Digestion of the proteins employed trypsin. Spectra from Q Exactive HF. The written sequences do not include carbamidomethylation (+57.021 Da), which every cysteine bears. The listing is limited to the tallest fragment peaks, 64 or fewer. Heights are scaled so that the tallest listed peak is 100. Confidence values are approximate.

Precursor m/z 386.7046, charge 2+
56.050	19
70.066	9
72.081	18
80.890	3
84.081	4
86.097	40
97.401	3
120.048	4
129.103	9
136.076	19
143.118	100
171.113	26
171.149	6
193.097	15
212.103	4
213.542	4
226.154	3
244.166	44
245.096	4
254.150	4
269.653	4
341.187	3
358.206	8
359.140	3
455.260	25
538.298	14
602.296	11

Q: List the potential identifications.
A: GLM(ox)PNPK (0.99)

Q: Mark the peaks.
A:
m/z 244.166: y2 +PK
m/z 358.206: y3 +N
m/z 455.260: y4 +P
m/z 602.296: y5 +M(ox)
m/z 171.113: b2 +GL
m/z 129.103: y1-H2O
m/z 226.154: y2-H2O
m/z 538.298: y5-CH4SO
m/z 254.150: b3-CH4SO
m/z 143.118: a2
m/z 212.103: PN internal
m/z 245.096: M(ox)P internal
m/z 359.140: M(ox)PN internal
m/z 70.066: Imm-P
m/z 84.081: Imm-K-NH3
m/z 86.097: Imm-L/I

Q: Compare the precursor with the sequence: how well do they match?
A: The computed m/z is 386.7047; the error is therefore -0.3 ppm.